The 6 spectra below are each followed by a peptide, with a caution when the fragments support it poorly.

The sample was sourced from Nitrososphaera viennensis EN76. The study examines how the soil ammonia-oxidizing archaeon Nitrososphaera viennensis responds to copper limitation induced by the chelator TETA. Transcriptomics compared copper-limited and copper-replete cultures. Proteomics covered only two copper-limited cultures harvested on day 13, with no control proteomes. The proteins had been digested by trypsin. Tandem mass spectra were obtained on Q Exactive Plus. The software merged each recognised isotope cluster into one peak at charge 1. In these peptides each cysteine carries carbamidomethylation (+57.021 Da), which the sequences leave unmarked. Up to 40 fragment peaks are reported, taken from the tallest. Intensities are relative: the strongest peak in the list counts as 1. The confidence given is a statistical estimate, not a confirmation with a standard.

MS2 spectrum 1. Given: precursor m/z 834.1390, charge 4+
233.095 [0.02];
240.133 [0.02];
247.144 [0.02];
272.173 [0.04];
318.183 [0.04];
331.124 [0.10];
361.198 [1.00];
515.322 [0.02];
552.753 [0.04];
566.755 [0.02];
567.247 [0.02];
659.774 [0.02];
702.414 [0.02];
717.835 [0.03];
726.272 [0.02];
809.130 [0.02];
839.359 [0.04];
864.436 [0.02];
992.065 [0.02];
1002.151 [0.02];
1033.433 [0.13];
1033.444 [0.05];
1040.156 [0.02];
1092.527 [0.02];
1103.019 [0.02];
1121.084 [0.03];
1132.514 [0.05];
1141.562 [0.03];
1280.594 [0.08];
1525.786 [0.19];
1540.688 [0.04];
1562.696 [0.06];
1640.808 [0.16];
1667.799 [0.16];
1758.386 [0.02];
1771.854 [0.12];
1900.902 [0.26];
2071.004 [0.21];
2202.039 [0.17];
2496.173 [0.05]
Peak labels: y2+ 361.198 | y15+ 1900.902 | y16+ 2071.004 | y12+ 1525.786 | y17+ 2202.039 | y13+ 1640.808 | b9+ 1033.433 | y14+ 1771.854 | b3+ 331.124 | b13+ 1562.696 | b10+ 1132.514 | b7+ 839.359 | y25+++ 1040.156 | b6+ 726.272 | b10++ 566.755 | y17-H2O++ 1092.527
Match: SQDEEHIGHVMK[Acetyl]EMDGMIIVWGHRDWR, tentative, 40%

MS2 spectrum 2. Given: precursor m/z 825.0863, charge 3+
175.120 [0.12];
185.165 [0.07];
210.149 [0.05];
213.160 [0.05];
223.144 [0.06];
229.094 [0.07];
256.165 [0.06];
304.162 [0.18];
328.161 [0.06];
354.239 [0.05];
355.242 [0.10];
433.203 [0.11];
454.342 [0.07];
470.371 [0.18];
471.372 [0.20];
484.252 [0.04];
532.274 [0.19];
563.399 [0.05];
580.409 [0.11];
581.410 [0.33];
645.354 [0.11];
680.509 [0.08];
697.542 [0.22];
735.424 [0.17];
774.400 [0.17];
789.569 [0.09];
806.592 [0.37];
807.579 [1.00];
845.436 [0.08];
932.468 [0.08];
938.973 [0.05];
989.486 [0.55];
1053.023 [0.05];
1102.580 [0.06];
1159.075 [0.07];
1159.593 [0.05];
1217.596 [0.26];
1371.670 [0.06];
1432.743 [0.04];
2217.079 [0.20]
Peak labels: y9+ 989.486 | y11+ 1217.596 | y4+ 532.274 | y2+ 304.162 | y6+ 774.400 | y1+ 175.120 | y3+ 433.203 | y5+ 645.354 | y7+ 845.436 | y8+ 932.468 | y21++ 1159.075 | b2+ 256.165 | b12+ 1371.670 | internal VNN 328.161 | y10+ 1102.580 | y17++ 938.973 | b4+ 484.252 | y13+ 1432.743
Match: [Carbamyl]-IVNNLDDLTSKDLGSAELVEER, good, 85%
Share of listed intensity explained: 39% | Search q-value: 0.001 | Stretches of unproven order: D6-T9, S10-K11

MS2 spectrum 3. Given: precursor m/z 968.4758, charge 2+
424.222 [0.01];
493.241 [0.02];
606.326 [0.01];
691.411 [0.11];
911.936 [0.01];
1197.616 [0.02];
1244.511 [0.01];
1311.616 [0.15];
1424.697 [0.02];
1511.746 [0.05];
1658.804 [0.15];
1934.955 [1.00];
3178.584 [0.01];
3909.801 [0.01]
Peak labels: prec+ 1934.955 | y11+ 1311.616 | y14+ 1658.804 | y6+ 691.411 | y13+ 1511.746 | y12+ 1424.697 | b4-H2O+ 493.241 | b3+ 424.222 | b5-H2O+ 606.326
Match: IYFSIDDENFPYKGVK with an M+1 precursor, good, 90%
Share of listed intensity explained: 96% | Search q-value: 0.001 | Stretches of unproven order: I1-Y2, D6-F10, P11-K16

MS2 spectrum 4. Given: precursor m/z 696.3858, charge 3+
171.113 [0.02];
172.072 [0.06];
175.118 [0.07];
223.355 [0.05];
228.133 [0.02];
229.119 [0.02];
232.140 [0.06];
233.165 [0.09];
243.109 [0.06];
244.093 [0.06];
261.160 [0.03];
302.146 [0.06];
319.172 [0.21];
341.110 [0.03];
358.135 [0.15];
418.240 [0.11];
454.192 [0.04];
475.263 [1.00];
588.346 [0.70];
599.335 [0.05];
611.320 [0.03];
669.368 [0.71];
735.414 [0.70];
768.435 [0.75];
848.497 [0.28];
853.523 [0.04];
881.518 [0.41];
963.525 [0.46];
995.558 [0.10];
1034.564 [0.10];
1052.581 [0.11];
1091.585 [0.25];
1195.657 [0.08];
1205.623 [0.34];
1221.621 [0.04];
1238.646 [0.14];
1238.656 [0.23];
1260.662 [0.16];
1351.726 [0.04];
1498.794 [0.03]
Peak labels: y5+ 475.263 | b8+ 768.435 | b7+ 669.368 | y6+ 588.346 | y7+ 735.414 | y9+ 963.525 | b9+ 881.518 | y12+ 1205.623 | y8+ 848.497 | y11+ 1091.585 | y3+ 319.172 | internal NGAD 358.135 | b13+ 1238.646 | y4+ 418.240 | b11+ 1052.581 | y10+ 1034.564 | b10+ 995.558 | internal LF-CO 233.165 | y1+ 175.118 | internal NG 172.072 | internal GAD 244.093 | y3-NH3+ 302.146 | y2+ 232.140 | internal NGA 243.109 | b14+ 1351.726 | b13-NH3+ 1221.621 | a9+ 853.523 | internal LF 261.160 | b15+ 1498.794 | internal DL 229.119 | internal GI 171.113 | internal IN 228.133
Match: IRGGIGDVINGADLFIGVSGR with an M+1 precursor, firm, 99%
Share of listed intensity explained: 92% | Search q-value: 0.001 | Stretches of unproven order: I1-D7

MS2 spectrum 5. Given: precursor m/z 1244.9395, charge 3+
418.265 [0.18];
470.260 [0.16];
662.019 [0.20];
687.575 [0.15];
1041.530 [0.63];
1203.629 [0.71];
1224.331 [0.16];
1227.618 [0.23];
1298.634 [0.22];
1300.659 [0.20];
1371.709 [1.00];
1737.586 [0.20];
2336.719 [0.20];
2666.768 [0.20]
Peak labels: b14+ 1371.709 | b12+ 1203.629 | y9+ 1041.530 | y10+ 1227.618 | y11+ 1298.634 | y4+ 418.265 | b5+ 470.260
Match: GIADIIGPHTDIPAPDVYTGGNEMAWIMDTYSALK, tentative, 60%

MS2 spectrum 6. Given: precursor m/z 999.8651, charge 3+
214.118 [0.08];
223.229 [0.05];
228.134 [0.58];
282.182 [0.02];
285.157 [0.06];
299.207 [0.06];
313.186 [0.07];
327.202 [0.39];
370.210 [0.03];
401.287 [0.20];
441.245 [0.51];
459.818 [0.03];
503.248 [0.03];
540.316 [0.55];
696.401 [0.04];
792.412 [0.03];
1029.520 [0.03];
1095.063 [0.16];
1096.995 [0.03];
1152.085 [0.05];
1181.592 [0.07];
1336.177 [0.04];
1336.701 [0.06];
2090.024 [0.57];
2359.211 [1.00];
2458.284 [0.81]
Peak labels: y22+ 2359.211 | y23+ 2458.284 | b2+ 228.134 | y19+ 2090.024 | b5+ 540.316 | b4+ 441.245 | b3+ 327.202 | y3+ 401.287 | y20++ 1095.063 | internal VN 214.118 | internal VNV 313.186 | internal AVN 285.157 | a3+ 299.207 | y25++ 1336.177 | b7+ 696.401 | internal NVVG 370.210
Match: [Carbamyl]-LAVNVVGIVPSVENMPSSTAYRPGDIIR, tentative, 40%